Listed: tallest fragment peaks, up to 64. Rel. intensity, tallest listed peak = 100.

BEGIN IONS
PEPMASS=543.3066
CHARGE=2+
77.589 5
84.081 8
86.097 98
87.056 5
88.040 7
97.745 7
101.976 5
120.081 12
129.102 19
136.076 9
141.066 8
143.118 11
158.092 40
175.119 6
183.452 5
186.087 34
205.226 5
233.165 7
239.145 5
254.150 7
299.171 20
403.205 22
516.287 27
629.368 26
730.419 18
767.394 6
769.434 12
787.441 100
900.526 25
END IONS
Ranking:
1) NALGTILGNGR (prob. 99%)
PTMs: none
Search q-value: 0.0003
Source protein: alpha-L-rhamnosidase (BKM63_19730, A0A1J7CF70)
Position in protein: 232-242
Precursor neutral mass: 1084.599 Da
Stretches of unproven order: N1-A2, G8-G10
Marked peaks:
86.097  immonium L/I
87.056  a(1)
158.092  a(2)
175.119  y(1)
186.087  b(2)
299.171  b(3)
403.205  y(4)
516.287  y(5)
629.368  y(6)
730.419  y(7)
769.434  y(8)-H2O
787.441  y(8)
900.526  y(9)

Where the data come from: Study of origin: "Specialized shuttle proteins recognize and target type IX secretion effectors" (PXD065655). The origin of the sample is Flavobacterium johnsoniae. Cells cross-linked with DSSO, lysed in DDM, anti-GFP agarose pull-down, short SDS-PAGE stacking, in-gel trypsin digest; nanoLC C18 50 cm, Q Exactive Plus, data-dependent top-10 HCD, label-free quantification. Recorded for this sample: strain: CJ1827 (streptomycin-resistant derivative of ATCC 17061); material: cell lysate; medium: Casitone Yeast Extract (CYE); extract: anti-GFP co-immunoprecipitation after DSSO cross-linking. Enzyme: trypsin. The peptides were measured on Q Exactive Plus. Peaks come from MaxQuant's processed lists, in which most multiply charged fragments are given as 1+.